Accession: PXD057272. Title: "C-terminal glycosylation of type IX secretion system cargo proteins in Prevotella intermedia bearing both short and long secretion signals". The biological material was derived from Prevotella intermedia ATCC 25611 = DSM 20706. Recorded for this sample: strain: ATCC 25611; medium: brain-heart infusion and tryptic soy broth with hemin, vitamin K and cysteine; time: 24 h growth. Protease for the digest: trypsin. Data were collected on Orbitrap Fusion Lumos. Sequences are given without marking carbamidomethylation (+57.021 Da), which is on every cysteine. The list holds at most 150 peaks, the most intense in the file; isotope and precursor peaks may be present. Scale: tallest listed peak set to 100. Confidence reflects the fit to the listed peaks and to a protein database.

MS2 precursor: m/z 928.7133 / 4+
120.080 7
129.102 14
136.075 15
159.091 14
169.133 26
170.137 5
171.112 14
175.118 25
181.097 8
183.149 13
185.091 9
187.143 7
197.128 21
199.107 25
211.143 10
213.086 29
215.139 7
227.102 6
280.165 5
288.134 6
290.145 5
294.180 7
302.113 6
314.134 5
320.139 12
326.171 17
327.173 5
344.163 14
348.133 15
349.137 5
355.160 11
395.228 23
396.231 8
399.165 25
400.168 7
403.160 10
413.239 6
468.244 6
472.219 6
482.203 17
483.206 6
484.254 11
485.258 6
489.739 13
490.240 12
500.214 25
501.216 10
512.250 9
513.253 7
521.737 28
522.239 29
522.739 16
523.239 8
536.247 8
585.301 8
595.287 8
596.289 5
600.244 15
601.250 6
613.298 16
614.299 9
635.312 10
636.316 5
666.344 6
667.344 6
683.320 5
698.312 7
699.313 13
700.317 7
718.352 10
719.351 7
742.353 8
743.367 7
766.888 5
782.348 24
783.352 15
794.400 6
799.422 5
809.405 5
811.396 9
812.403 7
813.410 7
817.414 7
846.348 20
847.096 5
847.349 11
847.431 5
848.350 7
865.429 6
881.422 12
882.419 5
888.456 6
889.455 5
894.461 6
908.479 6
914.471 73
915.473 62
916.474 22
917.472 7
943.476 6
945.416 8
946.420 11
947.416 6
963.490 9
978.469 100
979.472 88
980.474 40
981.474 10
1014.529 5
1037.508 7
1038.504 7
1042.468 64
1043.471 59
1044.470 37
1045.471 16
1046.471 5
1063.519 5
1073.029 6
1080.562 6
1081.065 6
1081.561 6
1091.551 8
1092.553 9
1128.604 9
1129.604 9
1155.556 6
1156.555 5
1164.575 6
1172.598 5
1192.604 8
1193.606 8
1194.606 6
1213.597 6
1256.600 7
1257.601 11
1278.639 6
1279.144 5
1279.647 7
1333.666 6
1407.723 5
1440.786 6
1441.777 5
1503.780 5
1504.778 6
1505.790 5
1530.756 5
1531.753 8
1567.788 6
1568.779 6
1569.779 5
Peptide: IPDWTPTSEQLRNEKWYPTITIPVM(ox)VYM(ox)DR (confidence 99%)
Monoisotopic mass: 3710.8113 Da
Precursor mass error: +3.4 ppm
Matched intensity: 59%
Backbone bonds with an ion: 16 of 29
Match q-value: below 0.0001
From protein: Lipoprotein (CTM58_08320, A0A2M8TVT2)
Precursor neutral mass: 3710.824 Da
Order taken from the database: I1-P2, P6-T7, S8-Y17, P18-I20
Ions assigned:
| m/z | ion |
|---|---|
| 136.08 | Y immonium |
| 159.09 | W immonium |
| 175.12 | y1 |
| 183.15 | a2 |
| 211.14 | b2 |
| 290.15 | y2 |
| 326.17 | b3 |
| 327.17 | b3 M+1 |
| 344.16 | int(PVM(ox)) |
| 399.17 | int(PDW) |
| 400.17 | int(PDW) M+1 |
| 403.16 | int(DWT) |
| 413.24 | int(PTIT) |
| 484.25 | a4 |
| 485.26 | a4 M+1 |
| 489.74 | y8-CH4SO²⁺ |
| 490.24 | y8-CH4SO²⁺ M+1 |
| 500.21 | int(PDWT) |
| 501.22 | int(PDWT) M+1 |
| 512.25 | b4 |
| 513.25 | b4 M+1 |
| 521.74 | y8²⁺ |
| 522.24 | y8²⁺ M+1 |
| 522.74 | y8²⁺ M+2 |
| 523.24 | y8²⁺ M+3 |
| 536.25 | y4-CH4SO |
| 585.30 | a5 |
| 595.29 | b5-H2O |
| 596.29 | b5-H2O M+1 |
| 600.24 | y4 |
| 601.25 | y4 M+1 |
| 613.30 | b5 |
| 614.30 | b5 M+1 |
| 635.31 | y5-CH4SO |
| 636.32 | y5-CH4SO M+1 |
| 698.31 | int(PDWTPT) |
| 699.31 | y5 |
| 700.32 | y5 M+1 |
| 782.35 | y6-CH4SO |
| 783.35 | y6-CH4SO M+1 |
| 811.40 | b7 |
| 812.40 | b7 M+1 |
| 813.41 | b7 M+2 |
| 846.35 | y6 |
| 847.35 | y6 M+1 |
| 848.35 | y6 M+2 |
| 881.42 | y7-CH4SO |
| 882.42 | y7-CH4SO M+1 |
| 945.42 | y7 |
| 978.47 | y8-CH4SO |
| 979.47 | y8-CH4SO M+1 |
| 980.47 | y8-CH4SO M+2 |
| 981.47 | y8-CH4SO M+3 |
| 1042.47 | y8 |
| 1043.47 | y8 M+1 |
| 1044.47 | y8 M+2 |
| 1045.47 | y8 M+3 |
| 1073.03 | b17²⁺ |
| 1091.55 | y9-CH4SO |
| 1092.55 | b27³⁺ |
| 1155.56 | y9 |
| 1156.56 | y9 M+1 |
| 1192.60 | y10-CH4SO |
| 1193.61 | y10-CH4SO M+1 |
| 1194.61 | y10-CH4SO M+2 |
| 1213.60 | y19-H2O²⁺ |
| 1256.60 | y10 |
| 1257.60 | y10 M+1 |
| 1503.78 | y13-CH4SO |
| 1504.78 | y13-CH4SO M+1 |
| 1505.79 | y13-CH4SO M+2 |
| 1567.79 | y13 |
| 1568.78 | y13 M+1 |
| 1569.78 | y13 M+2 |